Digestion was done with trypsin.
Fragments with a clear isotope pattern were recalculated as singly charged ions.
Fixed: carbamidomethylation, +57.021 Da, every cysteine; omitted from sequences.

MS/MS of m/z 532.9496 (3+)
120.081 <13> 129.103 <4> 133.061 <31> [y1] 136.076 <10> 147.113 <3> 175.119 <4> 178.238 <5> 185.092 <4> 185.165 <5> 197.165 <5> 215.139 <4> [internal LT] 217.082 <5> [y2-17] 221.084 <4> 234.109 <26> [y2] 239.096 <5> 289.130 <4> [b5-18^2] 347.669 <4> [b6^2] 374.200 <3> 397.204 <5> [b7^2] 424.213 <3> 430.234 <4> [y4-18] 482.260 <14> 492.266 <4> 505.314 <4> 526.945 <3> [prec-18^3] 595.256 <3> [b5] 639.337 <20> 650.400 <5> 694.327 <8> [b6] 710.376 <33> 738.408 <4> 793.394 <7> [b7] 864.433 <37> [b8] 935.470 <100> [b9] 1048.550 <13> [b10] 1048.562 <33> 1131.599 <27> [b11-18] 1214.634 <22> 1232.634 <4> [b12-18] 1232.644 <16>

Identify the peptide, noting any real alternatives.
EHRGDVVAALTTLTN, 0.99

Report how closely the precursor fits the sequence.
Theory gives m/z 532.9495; the error is then +0.1 ppm.

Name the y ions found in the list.
y1 and y2.